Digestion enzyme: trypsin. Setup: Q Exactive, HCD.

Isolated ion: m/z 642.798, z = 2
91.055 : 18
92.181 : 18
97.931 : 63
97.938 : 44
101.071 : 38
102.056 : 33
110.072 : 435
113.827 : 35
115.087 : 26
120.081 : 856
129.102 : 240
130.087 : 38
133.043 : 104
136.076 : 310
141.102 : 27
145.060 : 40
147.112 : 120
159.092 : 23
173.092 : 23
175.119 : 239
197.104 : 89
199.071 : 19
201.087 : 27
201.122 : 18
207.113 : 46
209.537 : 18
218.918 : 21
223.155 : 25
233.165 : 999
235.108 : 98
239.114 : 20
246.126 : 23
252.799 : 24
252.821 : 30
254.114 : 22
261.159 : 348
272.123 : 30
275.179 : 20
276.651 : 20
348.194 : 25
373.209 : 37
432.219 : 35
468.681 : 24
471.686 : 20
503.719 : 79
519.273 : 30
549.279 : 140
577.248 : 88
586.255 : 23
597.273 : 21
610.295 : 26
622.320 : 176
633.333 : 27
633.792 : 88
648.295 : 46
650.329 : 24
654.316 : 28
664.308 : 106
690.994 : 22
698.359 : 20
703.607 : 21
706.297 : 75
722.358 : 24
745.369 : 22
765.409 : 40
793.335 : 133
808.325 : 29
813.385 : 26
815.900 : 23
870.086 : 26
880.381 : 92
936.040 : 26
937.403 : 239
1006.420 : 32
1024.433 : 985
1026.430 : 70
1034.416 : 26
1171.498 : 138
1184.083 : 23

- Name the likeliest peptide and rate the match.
  IFSGSEDC(cam)TIR [0.99]

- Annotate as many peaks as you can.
  a2 (233.165); y9 (1024.433); immonium F (120.081); b2 (261.159); y8 (937.403); y1 (175.119); y4 (549.279); y10 (1171.498); y5 (664.308); immonium C(cam) (133.043); int. FS (235.108); y7 (880.381); y10-H2O 2+ (577.248); prec-H2O 2+ (633.792); y9-H2O 2+ (503.719); int. FS-CO (207.113); int. SG (145.060); immonium E (102.056); y9-H2O (1006.420); b3 (348.194); y10 2+ (586.255)

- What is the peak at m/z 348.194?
  The signal at m/z 348.194 is annotated b3: the first 3 residues (IFS), charge 1+.

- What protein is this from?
  WD40 repeat-like protein (NEMVEDRAFT_v1g94209, A7RUR9), residues 3 to 13.

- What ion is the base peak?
  The peak at m/z 233.165 belongs to a2, i.e. the first 2 residues (IF), charge 1+, minus CO.